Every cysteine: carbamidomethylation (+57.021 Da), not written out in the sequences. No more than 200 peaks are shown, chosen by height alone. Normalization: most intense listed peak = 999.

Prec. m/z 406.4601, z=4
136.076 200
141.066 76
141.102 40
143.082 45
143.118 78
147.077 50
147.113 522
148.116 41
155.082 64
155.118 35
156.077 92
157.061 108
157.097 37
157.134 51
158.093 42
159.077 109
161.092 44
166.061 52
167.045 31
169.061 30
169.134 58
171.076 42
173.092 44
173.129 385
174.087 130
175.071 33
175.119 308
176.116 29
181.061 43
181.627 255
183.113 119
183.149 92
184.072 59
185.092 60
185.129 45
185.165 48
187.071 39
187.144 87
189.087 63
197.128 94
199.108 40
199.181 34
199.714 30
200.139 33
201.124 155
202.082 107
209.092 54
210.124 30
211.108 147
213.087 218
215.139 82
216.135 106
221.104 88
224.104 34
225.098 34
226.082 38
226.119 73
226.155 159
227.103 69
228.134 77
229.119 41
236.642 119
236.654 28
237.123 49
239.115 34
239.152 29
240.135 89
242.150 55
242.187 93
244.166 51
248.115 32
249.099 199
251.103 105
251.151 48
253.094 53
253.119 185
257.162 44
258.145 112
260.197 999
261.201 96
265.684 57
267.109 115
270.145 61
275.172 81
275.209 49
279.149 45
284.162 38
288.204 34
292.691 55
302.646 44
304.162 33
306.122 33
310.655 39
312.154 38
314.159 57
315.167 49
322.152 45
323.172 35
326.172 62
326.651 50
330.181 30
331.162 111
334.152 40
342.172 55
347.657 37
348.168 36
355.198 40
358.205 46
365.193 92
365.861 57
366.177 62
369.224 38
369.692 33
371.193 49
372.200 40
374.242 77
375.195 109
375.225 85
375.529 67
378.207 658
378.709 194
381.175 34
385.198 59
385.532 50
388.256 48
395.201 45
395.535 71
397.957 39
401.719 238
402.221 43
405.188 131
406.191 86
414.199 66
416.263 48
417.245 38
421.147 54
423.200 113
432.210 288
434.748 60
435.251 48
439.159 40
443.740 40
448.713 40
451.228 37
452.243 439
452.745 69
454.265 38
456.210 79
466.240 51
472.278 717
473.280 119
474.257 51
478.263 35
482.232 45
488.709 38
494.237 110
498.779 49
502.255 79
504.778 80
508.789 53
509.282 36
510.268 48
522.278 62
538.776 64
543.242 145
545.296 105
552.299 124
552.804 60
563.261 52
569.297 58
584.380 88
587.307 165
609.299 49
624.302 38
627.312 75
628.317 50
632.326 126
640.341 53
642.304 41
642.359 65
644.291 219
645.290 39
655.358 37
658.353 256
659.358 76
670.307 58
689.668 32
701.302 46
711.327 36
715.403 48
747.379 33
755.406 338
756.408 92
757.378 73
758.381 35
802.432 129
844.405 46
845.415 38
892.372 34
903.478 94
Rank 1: EHVGASSSLPPREEK, very strong, 99%
PTMs: none; Formula: C68H111N21O25; Theoretical neutral mass: 1621.8060 Da; Mass error: +3.3 ppm; Share of listed intensity explained: 19%; Cleavages seen: 9 of 14; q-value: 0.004; Residues the ladder does not order: E1-H2, P11-E14
Annotated peaks:
y6++	378.207
y1	147.113
y6	755.406
y5	658.353
b2-H2O	249.099
y6++ isotope	378.709
b2	267.109
b4	423.200
y2-H2O	258.145
b5	494.237
y6 isotope	756.408
y5 isotope	659.358
b3	366.177
y7++	434.748
y5-H2O	640.341
b6-H2O	563.261
a5	466.240
y12++++	315.167
y7++ isotope	435.251
y1 isotope	148.116
b3-H2O	348.168
y8++	478.263
a2	239.115
y6-NH3++	369.692
Looks chimeric with: IHNHMPVIQK (3+), giving b2 251.151, y2 275.172, b3 365.193, y3 388.256, b4 502.255, y5 584.380

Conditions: Organism of origin: Cricetulus griseus. The sample: strain: CHO-K1GS (non-antibody producing); material: cell pellet; medium: CD FortiCHO with 4 mM L-glutamine; treatment: cycloheximide before harvest; dose: 100 µg/ml for 5 min; time: 96 h (exponential phase). Enzymatic digestion was performed using trypsin. Acquisition: HCD on Orbitrap Eclipse.